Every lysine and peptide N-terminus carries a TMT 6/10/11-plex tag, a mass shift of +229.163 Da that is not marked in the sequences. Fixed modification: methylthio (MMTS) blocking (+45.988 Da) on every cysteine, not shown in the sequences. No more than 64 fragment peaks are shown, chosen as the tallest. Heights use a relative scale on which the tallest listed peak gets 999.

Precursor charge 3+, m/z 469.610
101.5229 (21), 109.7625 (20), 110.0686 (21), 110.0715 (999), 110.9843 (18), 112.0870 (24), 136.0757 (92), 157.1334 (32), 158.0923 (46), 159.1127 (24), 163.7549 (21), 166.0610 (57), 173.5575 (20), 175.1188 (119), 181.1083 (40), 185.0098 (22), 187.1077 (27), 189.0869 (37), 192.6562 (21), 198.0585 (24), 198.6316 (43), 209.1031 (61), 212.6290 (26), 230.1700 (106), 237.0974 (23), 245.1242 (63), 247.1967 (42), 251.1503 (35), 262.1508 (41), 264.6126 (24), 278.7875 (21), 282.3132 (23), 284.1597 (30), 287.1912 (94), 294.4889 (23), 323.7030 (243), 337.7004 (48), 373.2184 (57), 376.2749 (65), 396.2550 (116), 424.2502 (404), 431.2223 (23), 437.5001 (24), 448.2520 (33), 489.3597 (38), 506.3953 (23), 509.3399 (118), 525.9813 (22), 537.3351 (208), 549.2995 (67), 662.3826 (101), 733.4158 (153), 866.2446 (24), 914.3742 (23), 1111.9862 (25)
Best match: GHLHALTSVSR, 0.99
Modifications: only the fixed ones
Molecular formula: C58[13C]4H104N19[15N]O17
Calculated monoisotopic mass: 1405.7993 Da
Explained intensity: 74%
Bond coverage: 9 of 10
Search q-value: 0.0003
From protein: Xin actin binding repeat containing 1 (XIRP1, G1U037)
Location: 352-362
Neutral mass: 1405.808 Da
Peak identities:
110.0715: immonium H
424.2502: b2
537.3351: b3
733.4158: y7
175.1188: y1
509.3399: a3
396.2550: a2
230.1700: whole tag
662.3826: y6
287.1912: b1
549.2995: y5
245.1242: y2-NH3
209.1031: int(HA)
373.2184: b5++
337.7004: b4++
158.0923: y1-NH3
262.1508: y2
181.1083: int(HA-CO)
189.0869: int(TS)
251.1503: int(HL)
448.2520: y4
187.1077: int(SV)
212.6290: b2++
159.1127: int(SV-CO)
112.0870: immonium R-NH3
431.2223: y4-NH3

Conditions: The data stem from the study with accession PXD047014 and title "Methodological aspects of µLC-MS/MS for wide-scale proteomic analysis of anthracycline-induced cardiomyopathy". The material is from Oryctolagus cuniculus. Sample conditions: strain: New Zealand White; material: left ventricular myocardium; tmt channels: daunorubicin-treated and saline control, 3 animals each. Proteins were digested with trypsin. Measured on Q Exactive (HCD).